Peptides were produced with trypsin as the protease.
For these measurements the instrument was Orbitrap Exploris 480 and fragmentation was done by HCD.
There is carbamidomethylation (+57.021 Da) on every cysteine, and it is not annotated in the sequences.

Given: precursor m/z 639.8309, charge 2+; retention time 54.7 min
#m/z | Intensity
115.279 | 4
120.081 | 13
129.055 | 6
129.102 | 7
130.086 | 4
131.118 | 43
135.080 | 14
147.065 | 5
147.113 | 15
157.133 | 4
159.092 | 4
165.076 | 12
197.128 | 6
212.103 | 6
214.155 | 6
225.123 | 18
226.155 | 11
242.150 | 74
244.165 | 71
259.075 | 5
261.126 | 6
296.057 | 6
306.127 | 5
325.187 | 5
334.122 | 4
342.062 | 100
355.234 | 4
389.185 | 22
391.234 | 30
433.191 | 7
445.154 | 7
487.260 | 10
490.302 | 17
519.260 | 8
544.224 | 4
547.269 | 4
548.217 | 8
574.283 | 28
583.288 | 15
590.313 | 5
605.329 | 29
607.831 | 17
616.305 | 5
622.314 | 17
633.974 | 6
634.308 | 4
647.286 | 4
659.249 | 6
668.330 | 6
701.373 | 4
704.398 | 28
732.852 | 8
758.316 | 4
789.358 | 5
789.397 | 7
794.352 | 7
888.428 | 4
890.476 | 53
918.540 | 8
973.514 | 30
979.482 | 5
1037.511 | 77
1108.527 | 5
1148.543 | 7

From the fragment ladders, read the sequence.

The 2+ precursor ion, m/z 639.8309, has neutral mass 1277.647 Da.

y-ion ladder, read starting at the C-terminus, from H2O plus a proton (19.018):
y1 147.113: +128.095 = K
y2 244.165: +97.052 = P
y3 391.234: +147.069 = F
y4 490.302: +99.068 = V
y5 605.329: +115.027 = D
y6 704.398: +99.069 = V
y7 890.476: +186.078 = W
y8 1037.511: +147.035 = M(+15.99)
From the last y ion up to MH+: 241.14 = a mass that would fit L/I + Q

b ions read from the N-terminal end; the starting point is a proton (1.007):
b2 242.150: +241.143 = a mass that would fit L/I + Q
b3 389.185: +147.035 = M(+15.99)
b 789.358: +400.173 = a gap, not read here
b 888.428: +99.070 = V
Taking water and the last b ion from MH+ leaves 372.22 = a gap, not read here

So far the sequence reads [gap 241.143]M(ox)WVDVFPK, with masses in place of the unread parts.

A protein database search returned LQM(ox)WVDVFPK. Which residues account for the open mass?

- LQ: calculated 241.143, observed 241.143
Its calculated mass is 1277.648 Da, and the precursor gives 1277.647.

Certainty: almost certain, 99%
Peak assignments: 147.113 [y1] | 244.165 [y2] | 391.234 [y3] | 490.302 [y4] | 605.329 [y5] | 704.398 [y6] | 890.476 [y7] | 1037.511 [y8] | 519.260 [y8++] | 583.288 [y9++] | 242.150 [b2] | 389.185 [b3] | 789.358 [b6] | 888.428 [b7] | 129.102 [y1-H2O] | 130.086 [y1-NH3] | 226.155 [y2-H2O] | 973.514 [y8-CH4SO] | 487.260 [y8-CH4SO++] | 1148.543 [y9-NH3] | 574.283 [y9-H2O++] | 225.123 [b2-NH3] | 325.187 [b3-CH4SO] | 214.155 [a2] | 607.831 [precursor-CH4SO++] | 306.127 [internal M(ox)W-CO] | 334.122 [internal M(ox)W] | 433.191 [internal M(ox)WV] | 548.217 [internal M(ox)WVD] | 120.081 [imm F] | 159.092 [imm W]